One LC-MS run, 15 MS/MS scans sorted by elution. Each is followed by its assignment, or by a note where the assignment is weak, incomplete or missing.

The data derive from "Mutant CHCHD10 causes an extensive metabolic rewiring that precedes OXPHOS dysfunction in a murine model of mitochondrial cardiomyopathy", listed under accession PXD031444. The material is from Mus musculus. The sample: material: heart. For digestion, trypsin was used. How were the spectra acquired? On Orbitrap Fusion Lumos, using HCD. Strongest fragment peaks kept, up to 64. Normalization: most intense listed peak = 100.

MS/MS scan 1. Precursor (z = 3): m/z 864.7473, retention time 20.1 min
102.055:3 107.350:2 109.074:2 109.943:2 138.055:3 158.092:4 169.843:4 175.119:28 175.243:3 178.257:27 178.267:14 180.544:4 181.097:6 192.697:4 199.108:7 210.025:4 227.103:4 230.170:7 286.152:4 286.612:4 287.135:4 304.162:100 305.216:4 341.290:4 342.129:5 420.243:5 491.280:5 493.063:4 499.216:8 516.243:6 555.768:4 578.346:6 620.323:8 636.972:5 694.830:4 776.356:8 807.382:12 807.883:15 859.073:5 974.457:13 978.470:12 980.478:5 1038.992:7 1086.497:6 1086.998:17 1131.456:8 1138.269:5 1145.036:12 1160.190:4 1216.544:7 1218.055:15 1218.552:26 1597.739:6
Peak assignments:
175.119	y1
304.162	y2
516.243	y4
776.356	y6
974.457	y8
807.382	y13²⁺
1086.497	y18²⁺
420.243	b1
491.280	b2
620.323	b3
978.470	b6
158.092	y1-NH3
286.152	y2-H2O
287.135	y2-NH3
499.216	y4-NH3
181.097	int PT-H2O
199.108	int PT
227.103	int EP
342.129	int PDE
102.055	imm(E)
305.216	tag ion
807.883	y13²⁺ isotope
1086.998	y18²⁺ isotope
Proposed sequence: [TMTpro]-DAEQTEPEQREPTPYPDER with an M+1 precursor
Probability: 0.90
Alternatives: [TMTpro]-DAEQTEPEQ[Deamidated]REPTPYPDER (0.05)
A deamidated peptide is hard to tell from a heavier isotope of the unmodified one.
Monoisotopic mass: 2590.2108 Da
Observed mass: 2591.220 Da (M+1 peak)

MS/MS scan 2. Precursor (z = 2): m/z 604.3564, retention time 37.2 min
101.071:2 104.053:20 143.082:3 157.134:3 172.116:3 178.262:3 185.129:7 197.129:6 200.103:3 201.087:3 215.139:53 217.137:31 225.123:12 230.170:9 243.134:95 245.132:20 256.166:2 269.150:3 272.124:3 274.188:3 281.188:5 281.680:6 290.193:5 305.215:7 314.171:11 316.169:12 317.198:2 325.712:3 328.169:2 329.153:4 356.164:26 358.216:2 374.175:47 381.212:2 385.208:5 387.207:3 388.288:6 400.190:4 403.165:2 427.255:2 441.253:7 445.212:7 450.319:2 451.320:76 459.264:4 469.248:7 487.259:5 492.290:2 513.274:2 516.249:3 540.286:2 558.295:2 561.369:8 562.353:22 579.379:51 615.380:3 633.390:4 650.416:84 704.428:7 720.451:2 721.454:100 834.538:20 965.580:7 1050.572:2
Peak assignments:
451.320	y1
579.379	y2
650.416	y3
721.454	y4
834.538	y5
965.580	y6
243.134	b2
374.175	b3
487.259	b4
558.295	b5
561.369	y2-H2O
562.353	y2-NH3
633.390	y3-NH3
704.428	y4-NH3
225.123	b2-H2O
356.164	b3-H2O
469.248	b4-H2O
540.286	b5-H2O
215.139	a2
459.264	a4
143.082	int AA
157.134	int IA-CO
185.129	int IA
200.103	int AQ
217.137	int IM-CO
245.132	int IM
256.166	int IAA
316.169	int MIA
358.216	int IMI
387.207	int MIAA
101.071	imm(Q)
104.053	imm(M)
305.215	tag ion
Proposed sequence: EIMIAAQK[TMTpro]
Probability: 0.99
Monoisotopic mass: 1206.6967 Da
Observed mass: 1206.698 Da

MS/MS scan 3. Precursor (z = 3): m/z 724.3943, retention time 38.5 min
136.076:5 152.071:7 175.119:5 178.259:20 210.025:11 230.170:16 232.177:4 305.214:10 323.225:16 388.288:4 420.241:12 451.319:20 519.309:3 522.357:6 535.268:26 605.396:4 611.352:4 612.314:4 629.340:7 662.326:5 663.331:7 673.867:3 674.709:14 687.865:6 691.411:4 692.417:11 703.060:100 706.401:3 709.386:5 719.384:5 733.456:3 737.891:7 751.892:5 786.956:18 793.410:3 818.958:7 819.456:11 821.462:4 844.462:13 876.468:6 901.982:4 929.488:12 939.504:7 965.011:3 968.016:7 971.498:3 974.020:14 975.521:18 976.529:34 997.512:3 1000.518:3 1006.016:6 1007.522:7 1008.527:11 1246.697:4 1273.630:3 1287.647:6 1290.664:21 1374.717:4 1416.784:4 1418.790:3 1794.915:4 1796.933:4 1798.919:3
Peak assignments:
451.319	y1
522.357	y2
818.958	y12²⁺
876.468	y13²⁺
420.241	b1
535.268	b2
1374.717	b10
687.865	b10²⁺
751.892	b11²⁺
605.396	y3-CH4SO
733.456	y4-CH4SO
1246.697	y9-CH4SO
786.956	y12-CH4SO²⁺
703.060	p-CH4SO³⁺
305.214	tag ion
819.456	y12²⁺ isotope
Proposed sequence: [TMTpro]-DN[Deamidated]GIRPSSLEQM[Oxidation]AK[TMTpro]
Probability: 0.65
Alternatives: something else (0.35)
Observed mass: 2170.161 Da

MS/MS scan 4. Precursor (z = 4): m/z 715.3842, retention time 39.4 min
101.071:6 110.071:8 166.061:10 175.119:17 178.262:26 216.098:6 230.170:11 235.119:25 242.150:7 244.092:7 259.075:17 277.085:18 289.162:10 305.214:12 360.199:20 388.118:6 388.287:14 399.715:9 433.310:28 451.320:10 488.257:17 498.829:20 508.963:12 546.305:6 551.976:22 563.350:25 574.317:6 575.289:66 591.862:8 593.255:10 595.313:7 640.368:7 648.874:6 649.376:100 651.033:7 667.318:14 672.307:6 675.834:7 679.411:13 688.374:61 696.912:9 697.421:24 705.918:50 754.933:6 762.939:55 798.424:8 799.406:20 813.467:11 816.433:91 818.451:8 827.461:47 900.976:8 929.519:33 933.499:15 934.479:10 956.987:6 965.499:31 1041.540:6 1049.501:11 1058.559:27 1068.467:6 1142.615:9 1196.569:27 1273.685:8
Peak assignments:
175.119	y1
289.162	y2
360.199	y3
488.257	y4
575.289	y5
688.374	y6
816.433	y7
929.519	y8
1058.559	y9
433.310	b2²⁺
498.829	b3²⁺
563.350	b4²⁺
591.862	b5²⁺
649.376	b6²⁺
705.918	b7²⁺
762.939	b8²⁺
508.963	b8³⁺
827.461	b9²⁺
551.976	b9³⁺
900.976	b10²⁺
965.499	b11²⁺
1142.615	b14²⁺
798.424	y7-H2O
799.406	y7-NH3
399.715	y7-H2O²⁺
1041.540	y9-NH3
640.368	b6-H2O²⁺
696.912	b7-H2O²⁺
818.451	b9-H2O²⁺
956.987	b11-NH3²⁺
216.098	int SQ
242.150	int IQ
244.092	int NE
259.075	int EM[Oxidation]-H2O
277.085	int EM[Oxidation]
101.071	imm(Q)
305.214	tag ion
Proposed sequence: K[TMTpro]K[TMTpro]MEGDLNEM[Oxidation]EIQLSQANR
Probability: 0.65
Alternatives: [TMTpro]-KK[TMTpro]MEGDLNEM[Oxidation]EIQLSQANR (0.30)
The site of the modification is ambiguous.
Observed mass: 2857.508 Da

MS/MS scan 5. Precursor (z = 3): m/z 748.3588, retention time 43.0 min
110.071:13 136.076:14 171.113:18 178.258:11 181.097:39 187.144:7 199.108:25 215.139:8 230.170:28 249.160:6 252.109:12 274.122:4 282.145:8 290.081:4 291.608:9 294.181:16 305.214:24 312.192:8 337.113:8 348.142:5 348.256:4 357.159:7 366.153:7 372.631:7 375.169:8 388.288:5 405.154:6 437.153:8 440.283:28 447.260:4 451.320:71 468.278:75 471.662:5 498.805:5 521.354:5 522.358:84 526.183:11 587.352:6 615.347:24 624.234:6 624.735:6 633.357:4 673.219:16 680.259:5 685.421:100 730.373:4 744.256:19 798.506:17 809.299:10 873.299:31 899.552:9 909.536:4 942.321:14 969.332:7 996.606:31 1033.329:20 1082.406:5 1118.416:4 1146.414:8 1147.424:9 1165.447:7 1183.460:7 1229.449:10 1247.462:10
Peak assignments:
451.320	y1
522.358	y2
685.421	y3
798.506	y4
899.552	y5
996.606	y6
498.805	y6²⁺
252.109	b2
366.153	b3
526.183	b4
673.219	b5
337.113	b5²⁺
744.256	b6
372.631	b6²⁺
873.299	b7
437.153	b7²⁺
1033.329	b8
1146.414	b9
1247.462	b10
624.234	b10²⁺
348.142	b3-H2O
680.259	b6-CH4SO
809.299	b7-CH4SO
969.332	b8-CH4SO
1183.460	b10-CH4SO
1229.449	b10-H2O
1118.416	a9
171.113	int TP-CO
181.097	int TP-H2O
187.144	int LT-CO
199.108	int TP
215.139	int LT
274.122	int C[Carbamidomethyl]L
290.081	int EC[Carbamidomethyl]
294.181	int LTP-H2O
312.192	int LTP
357.159	int C[Carbamidomethyl]LT-H2O
375.169	int C[Carbamidomethyl]LT
110.071	imm(H)
136.076	imm(Y)
305.214	tag ion
624.735	b10²⁺ isotope
1147.424	b9 isotope
Proposed sequence: HNNC[Carbamidomethyl]M[Oxidation]AEC[Carbamidomethyl]LTPTIYAK[TMTpro]
Probability: 0.99
Monoisotopic mass: 2242.0505 Da
Observed mass: 2242.055 Da

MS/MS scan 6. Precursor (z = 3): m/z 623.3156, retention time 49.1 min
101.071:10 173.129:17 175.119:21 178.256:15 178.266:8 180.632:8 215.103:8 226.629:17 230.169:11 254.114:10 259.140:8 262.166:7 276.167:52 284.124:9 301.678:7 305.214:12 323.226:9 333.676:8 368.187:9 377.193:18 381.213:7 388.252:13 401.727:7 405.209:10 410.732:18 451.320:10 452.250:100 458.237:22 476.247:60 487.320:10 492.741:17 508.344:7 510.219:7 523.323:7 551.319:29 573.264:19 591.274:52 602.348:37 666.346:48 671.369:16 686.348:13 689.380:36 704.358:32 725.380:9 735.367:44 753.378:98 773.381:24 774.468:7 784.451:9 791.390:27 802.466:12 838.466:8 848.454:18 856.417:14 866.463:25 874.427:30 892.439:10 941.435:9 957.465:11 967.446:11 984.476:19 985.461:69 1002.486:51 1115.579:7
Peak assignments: -
Proposed sequence: no peptide assigned
Observed mass: 1866.925 Da

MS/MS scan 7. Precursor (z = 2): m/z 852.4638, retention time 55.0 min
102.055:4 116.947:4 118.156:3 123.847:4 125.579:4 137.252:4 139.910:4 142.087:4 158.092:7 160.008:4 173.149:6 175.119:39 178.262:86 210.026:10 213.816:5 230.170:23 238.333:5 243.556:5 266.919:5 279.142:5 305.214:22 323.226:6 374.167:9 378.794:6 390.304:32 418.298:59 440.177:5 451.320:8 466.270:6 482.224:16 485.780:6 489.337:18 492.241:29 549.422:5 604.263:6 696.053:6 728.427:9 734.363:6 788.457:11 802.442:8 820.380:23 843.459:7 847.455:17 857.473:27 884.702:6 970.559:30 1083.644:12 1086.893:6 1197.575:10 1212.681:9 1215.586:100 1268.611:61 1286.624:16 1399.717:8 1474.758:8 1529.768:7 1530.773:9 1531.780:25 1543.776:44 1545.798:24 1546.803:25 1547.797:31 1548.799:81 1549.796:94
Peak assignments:
175.119	y1
492.241	y4
734.363	y6
847.455	y7
1215.586	y10
1286.624	y11
418.298	b1
489.337	b2
728.427	b4
857.473	b5
970.559	b6
1083.644	b7
1212.681	b8
158.092	y1-NH3
374.167	y3-NH3
604.263	y5-NH3
1197.575	y10-H2O
1268.611	y11-H2O
390.304	a1
843.459	p-H2O²⁺
440.177	int AE[Dehydrated]QE
482.224	int E[Dehydrated]QEL
102.055	imm(E)
305.214	tag ion
Proposed sequence: [TMTpro]-LAE[Dehydrated]QELIETSER
Probability: 0.85
Alternatives: something else (0.15)
Monoisotopic mass: 1702.9062 Da
Observed mass: 1702.913 Da

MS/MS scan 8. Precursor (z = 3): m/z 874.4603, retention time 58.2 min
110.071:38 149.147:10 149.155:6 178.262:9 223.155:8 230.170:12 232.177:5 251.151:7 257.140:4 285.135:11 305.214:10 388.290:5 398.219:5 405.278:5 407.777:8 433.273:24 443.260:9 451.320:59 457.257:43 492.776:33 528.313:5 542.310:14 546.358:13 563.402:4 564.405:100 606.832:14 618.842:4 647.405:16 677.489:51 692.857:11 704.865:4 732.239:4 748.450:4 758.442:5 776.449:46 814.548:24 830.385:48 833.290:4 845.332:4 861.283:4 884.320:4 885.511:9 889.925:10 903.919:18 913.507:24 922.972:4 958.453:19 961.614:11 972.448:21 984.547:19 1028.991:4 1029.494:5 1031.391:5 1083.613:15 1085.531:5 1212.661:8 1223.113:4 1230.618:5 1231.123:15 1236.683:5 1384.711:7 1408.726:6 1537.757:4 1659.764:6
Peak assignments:
451.320	y1
564.405	y2
677.489	y3
814.548	y4
407.777	y4²⁺
961.614	y5
1236.683	y7
618.842	y7²⁺
1408.726	y9
704.865	y9²⁺
1537.757	y10
922.972	y13²⁺
433.273	b1
546.358	b2
647.405	b3
776.449	b4
913.507	b5
457.257	b5²⁺
984.547	b6
492.776	b6²⁺
1083.613	b7
542.310	b7²⁺
1212.661	b8
606.832	b8²⁺
1384.711	b10
692.857	b10²⁺
1659.764	b12
830.385	b12²⁺
903.919	b13²⁺
972.448	b14²⁺
1028.991	b15²⁺
1085.531	b16²⁺
1029.494	y15-NH3²⁺
758.442	b4-H2O
405.278	a1
748.450	a4
885.511	a5
223.155	int HI-CO
251.151	int HI
257.140	int FH-CO
285.135	int FH
398.219	int FHI
110.071	imm(H)
305.214	tag ion
Proposed sequence: [TMTpro]-QLTEHAVEGDC[Carbamidomethyl]DFHILK[TMTpro] with an M+1 precursor
Probability: 0.99
Monoisotopic mass: 2619.3612 Da
Observed mass: 2620.359 Da (M+1 peak)

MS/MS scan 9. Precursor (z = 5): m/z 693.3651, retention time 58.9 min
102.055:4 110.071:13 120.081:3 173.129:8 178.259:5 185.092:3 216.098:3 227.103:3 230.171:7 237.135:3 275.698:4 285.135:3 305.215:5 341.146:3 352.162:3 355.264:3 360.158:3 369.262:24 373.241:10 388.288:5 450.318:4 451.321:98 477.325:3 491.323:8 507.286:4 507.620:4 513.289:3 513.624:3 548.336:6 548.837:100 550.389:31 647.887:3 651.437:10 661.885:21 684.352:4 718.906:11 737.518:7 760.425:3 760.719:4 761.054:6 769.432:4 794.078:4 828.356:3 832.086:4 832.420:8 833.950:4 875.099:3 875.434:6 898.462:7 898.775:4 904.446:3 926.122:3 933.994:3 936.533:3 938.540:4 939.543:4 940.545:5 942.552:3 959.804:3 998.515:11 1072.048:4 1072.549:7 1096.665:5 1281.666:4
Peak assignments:
451.321	y1
550.389	y2
275.698	y2²⁺
651.437	y3
737.518	b1
369.262	b1²⁺
491.323	b3²⁺
1096.665	b4
548.837	b4²⁺
661.885	b6²⁺
718.906	b7²⁺
769.432	b8²⁺
833.950	b9²⁺
933.994	b11²⁺
998.515	b12²⁺
1072.048	b13²⁺
760.719	b14³⁺
832.086	b16³⁺
875.099	b17³⁺
760.425	b8-H2O²⁺
216.098	int NT
227.103	int PE
237.135	int HV
285.135	int FH
341.146	int PEN
352.162	int HVD
360.158	int PFD
102.055	imm(E)
110.071	imm(H)
120.081	imm(F)
305.215	tag ion
761.054	b14³⁺ isotope
832.420	b16³⁺ isotope
875.434	b17³⁺ isotope
1072.549	b13²⁺ isotope
Proposed sequence: [TMTpro]-K[TMTpro]PFDPENTEEAEFHVDESTTVK[TMTpro] with an M+1 precursor
Probability: 0.99
Monoisotopic mass: 3460.7820 Da
Observed mass: 3461.789 Da (M+1 peak)

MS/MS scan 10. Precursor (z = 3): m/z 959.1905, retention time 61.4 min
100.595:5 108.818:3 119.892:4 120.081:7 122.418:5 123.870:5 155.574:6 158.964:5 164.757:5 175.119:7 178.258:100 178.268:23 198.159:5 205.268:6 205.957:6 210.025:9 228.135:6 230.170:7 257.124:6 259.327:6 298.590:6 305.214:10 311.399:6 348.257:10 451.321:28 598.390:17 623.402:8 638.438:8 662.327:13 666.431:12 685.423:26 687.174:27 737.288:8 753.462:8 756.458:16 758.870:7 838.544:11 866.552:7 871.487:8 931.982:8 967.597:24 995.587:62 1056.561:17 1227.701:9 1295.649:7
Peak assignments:
451.321	y1
598.390	y2
685.423	y3
756.458	y4
871.487	y5
1056.561	y7
666.431	b6
753.462	b7
866.552	b8
995.587	b9
1295.649	y9-NH3
931.982	y15-H2O²⁺
638.438	a6
967.597	a9
120.081	imm(F)
305.214	tag ion
Proposed sequence: LRSPVISIEPPSSTVQQGQDASFK[TMTpro]
Probability: 0.90
Monoisotopic mass: 2874.5412 Da
Observed mass: 2874.550 Da

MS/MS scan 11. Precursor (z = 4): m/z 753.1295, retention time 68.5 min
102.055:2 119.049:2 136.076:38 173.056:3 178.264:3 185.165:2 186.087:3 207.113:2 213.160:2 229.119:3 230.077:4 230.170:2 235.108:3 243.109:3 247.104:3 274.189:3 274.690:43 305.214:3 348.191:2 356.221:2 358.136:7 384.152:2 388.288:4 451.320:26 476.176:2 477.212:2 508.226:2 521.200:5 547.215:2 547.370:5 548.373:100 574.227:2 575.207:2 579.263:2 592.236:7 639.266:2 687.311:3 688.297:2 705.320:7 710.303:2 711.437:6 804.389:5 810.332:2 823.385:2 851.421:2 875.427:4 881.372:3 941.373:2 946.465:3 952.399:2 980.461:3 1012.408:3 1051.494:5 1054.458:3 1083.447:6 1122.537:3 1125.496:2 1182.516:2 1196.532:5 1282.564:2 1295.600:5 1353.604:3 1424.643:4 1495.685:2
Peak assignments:
451.320	y1
548.373	y2
274.690	y2²⁺
711.437	y3
356.221	y3²⁺
173.056	b2
230.077	b3
358.136	b4
521.200	b5
592.236	b6
705.320	b7
804.389	b8
875.427	b9
946.465	b10
574.227	b6-H2O
575.207	b6-NH3
687.311	b7-H2O
688.297	b7-NH3
185.165	int LV-CO
186.087	int GQ
207.113	int YA-CO
213.160	int LV
229.119	int VE
235.108	int YA
243.109	int GGQ
348.191	int YAL
102.055	imm(E)
136.076	imm(Y)
305.214	tag ion
Proposed sequence: DGGQYALVAAC[Carbamidomethyl]AAGGQGHAMIVEAYPK[TMTpro]
Probability: 0.90
Monoisotopic mass: 3008.4809 Da
Observed mass: 3008.489 Da

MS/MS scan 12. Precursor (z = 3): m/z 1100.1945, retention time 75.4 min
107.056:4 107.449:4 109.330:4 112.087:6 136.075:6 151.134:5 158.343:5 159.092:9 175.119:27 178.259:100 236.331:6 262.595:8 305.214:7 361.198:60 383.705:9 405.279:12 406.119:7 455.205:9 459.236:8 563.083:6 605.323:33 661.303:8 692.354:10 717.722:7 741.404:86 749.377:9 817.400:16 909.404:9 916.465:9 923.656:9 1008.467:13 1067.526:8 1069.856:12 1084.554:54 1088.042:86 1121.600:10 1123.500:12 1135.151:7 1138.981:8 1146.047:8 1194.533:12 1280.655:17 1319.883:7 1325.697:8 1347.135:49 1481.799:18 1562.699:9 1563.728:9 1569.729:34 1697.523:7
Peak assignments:
175.119	y1
361.198	y2
661.303	y6
817.400	y8
916.465	y9
1084.554	y11
1481.799	y15
741.404	y15²⁺
1088.042	y21²⁺
1347.135	y26²⁺
605.323	b4
692.354	b5
749.377	b6
909.404	b7
1008.467	b8
1123.500	b9
1194.533	b10
1067.526	y11-NH3
1280.655	y13-NH3
405.279	a2
112.087	imm(R-NH3)
136.075	imm(Y)
159.092	imm(W)
305.214	tag ion
Proposed sequence: [TMTpro]-GAGDSGC[Carbamidomethyl]VDAYALC[Carbamidomethyl]DALGRPAVGVGGGEWR with an M+1 precursor
Probability: 0.90
Monoisotopic mass: 3296.5627 Da
Observed mass: 3297.562 Da (M+1 peak)

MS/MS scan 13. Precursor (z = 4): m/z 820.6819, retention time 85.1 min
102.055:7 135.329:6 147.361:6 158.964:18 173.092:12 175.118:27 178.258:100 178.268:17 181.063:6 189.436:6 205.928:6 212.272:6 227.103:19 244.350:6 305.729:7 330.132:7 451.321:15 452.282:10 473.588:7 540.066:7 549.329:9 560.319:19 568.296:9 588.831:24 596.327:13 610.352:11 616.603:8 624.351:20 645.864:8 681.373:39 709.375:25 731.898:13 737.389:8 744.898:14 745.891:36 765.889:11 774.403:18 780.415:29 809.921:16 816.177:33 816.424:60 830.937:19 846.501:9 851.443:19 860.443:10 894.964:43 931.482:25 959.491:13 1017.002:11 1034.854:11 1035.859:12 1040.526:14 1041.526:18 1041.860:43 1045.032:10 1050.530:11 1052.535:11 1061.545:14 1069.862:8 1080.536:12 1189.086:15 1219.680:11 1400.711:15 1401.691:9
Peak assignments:
175.118	y1
549.329	y4
596.327	y10²⁺
709.375	y12²⁺
744.898	y13²⁺
780.415	y14²⁺
830.937	y15²⁺
894.964	y17²⁺
959.491	y18²⁺
1080.536	y21²⁺
452.282	b5²⁺
560.319	b7²⁺
588.831	b8²⁺
624.351	b9²⁺
681.373	b10²⁺
745.891	b11²⁺
774.403	b12²⁺
809.921	b13²⁺
860.443	b14²⁺
931.482	b16²⁺
1061.545	y9-NH3
1400.711	y12-NH3
765.889	b12-NH3²⁺
851.443	b14-H2O²⁺
816.177	p-NH3⁴⁺
173.092	int AT
227.103	int PE
330.132	int EEA
102.055	imm(E)
816.424	p-NH3⁴⁺ isotope
Proposed sequence: [TMTpro]-RLSLESEGANEGATAAPELSALEEAFRR with an M+1 precursor
Probability: 0.99
Monoisotopic mass: 3277.6863 Da
Observed mass: 3278.698 Da (M+1 peak)

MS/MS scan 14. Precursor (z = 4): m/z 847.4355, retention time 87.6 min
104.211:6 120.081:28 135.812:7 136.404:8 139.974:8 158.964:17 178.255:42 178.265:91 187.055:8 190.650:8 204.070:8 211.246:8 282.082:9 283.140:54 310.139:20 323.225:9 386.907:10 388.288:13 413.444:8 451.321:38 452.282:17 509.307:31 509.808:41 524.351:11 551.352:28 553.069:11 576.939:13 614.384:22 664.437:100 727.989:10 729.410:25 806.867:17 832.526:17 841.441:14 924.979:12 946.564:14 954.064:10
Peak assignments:
451.321	y1
841.441	y4
452.282	b1
551.352	b2
664.437	b3
832.526	b5
946.564	b6
283.140	int PAN
120.081	imm(F)
Proposed sequence: [TMTpro]-FVLPANAFASPLQNPDNHC[Carbamidomethyl]FC[Carbamidomethyl]TEK[TMTpro] with an M+1 precursor
Probability: 0.75
Alternatives: [TMTpro]-FVLPANAFASPLQNPDN[Deamidated]HC[Carbamidomethyl]FC[Carbamidomethyl]TEK[TMTpro] (0.10); something else (0.15)
A deamidated peptide is hard to tell from a heavier isotope of the unmodified one.
Observed mass: 3385.713 Da (M+1 peak)

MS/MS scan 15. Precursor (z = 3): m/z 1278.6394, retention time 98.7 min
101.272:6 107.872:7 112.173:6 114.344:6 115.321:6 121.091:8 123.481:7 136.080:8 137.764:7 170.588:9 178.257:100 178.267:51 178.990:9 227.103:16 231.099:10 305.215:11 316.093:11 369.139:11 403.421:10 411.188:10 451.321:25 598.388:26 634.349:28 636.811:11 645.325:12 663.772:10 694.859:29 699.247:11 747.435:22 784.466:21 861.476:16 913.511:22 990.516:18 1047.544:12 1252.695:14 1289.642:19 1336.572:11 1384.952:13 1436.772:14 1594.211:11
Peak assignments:
451.321	y1
598.388	y2
784.466	y3
913.511	y4
1252.695	y7
1436.772	y9
634.349	b3
747.435	b4
861.476	b5
990.516	b6
1047.544	b7
1289.642	b9
411.188	int EPSP
305.215	tag ion
Proposed sequence: [TMTpro]-SQNINEGQNVLFSC[Carbamidomethyl]EVSGEPSPEIEWFK[TMTpro] with an M+1 precursor
Probability: 0.90
Monoisotopic mass: 3831.8911 Da
Observed mass: 3832.896 Da (M+1 peak)